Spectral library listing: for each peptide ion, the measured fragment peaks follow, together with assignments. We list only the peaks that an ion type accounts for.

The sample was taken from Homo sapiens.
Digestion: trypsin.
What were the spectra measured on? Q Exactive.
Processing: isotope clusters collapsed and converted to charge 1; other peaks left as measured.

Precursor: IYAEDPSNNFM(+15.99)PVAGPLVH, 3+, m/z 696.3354
155.080[0.03] int. GP, 156.076[0.22] y1, 235.106[0.04] int. YA, 249.159[0.36] a2, 255.145[0.07] y2, 277.153[0.33] b2, 316.114[0.04] int. AED, 325.188[0.04] int. PVAG,
339.201[0.05] int. AGPL, 348.189[0.07] b3, 364.146[0.04] int. YAE, 395.232[0.14] y8(2+), 465.283[0.05] y4, 522.301[0.12] y5, 535.322[0.16] int. PVAGPL, 560.245[0.05] int. PSNNF,
592.260[0.07] b5, 593.342[0.21] y6, 692.406[0.05] y7, 789.461[1.00] y8, 1004.431[0.17] b9
Estimated confidence: 98%

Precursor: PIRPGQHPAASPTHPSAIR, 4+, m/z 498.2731
141.101[0.06] int. PA-28, 157.096[0.01] int. SP-28, 158.091[0.02] y1-17, 169.096[0.05] int. PA, 175.118[0.10] y1, 183.148[0.02] a2, 185.092[0.01] int. SP, 239.114[0.02] int. TH,
240.134[0.02] int. PAA, 271.176[0.02] y2-17, 327.165[0.02] int. PAAS, 340.694[0.04] y6(2+), 359.240[0.02] y3, 367.246[0.02] b3, 442.245[0.02] b8(2+), 446.271[0.40] y4,
477.766[0.07] b9(2+), 483.258[0.06] y9(2+), 543.323[1.00] y5, 556.795[0.09] b11(2+), 621.384[0.06] a6, 649.377[0.25] b6, 680.384[0.03] y6, 758.439[0.29] a7,
786.431[0.42] b7, 878.482[0.15] y8, 1025.561[0.07] b10, 1036.552[0.13] y10, 1094.587[0.14] b11-18, 1107.590[0.11] y11, 1204.640[0.19] y12, 1292.684[0.15] b13-18,
1310.693[0.15] b13
Estimated confidence: 99%

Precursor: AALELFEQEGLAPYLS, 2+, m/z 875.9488
201.122[0.14] y2-18, 219.133[0.18] y2, 242.149[0.12] int. GLA, 256.164[0.15] b3, 314.169[0.05] int. ALE, 332.158[0.06] int. APY, 371.192[0.04] int. EGLA, 374.205[0.43] int. PYL,
385.207[0.24] b4, 461.236[0.06] y4-18, 479.246[1.00] y4, 498.294[0.07] b5, 532.274[0.09] y5-18, 550.283[0.18] y5, 645.358[0.18] b6, 902.456[0.05] b8,
903.453[0.06] b8 iso1, 1031.501[0.25] b9, 1088.520[0.34] b10, 1184.585[0.05] b11-17, 1201.608[0.31] b11, 1255.624[0.13] b12-17, 1272.637[0.13] b12
Estimated confidence: 99%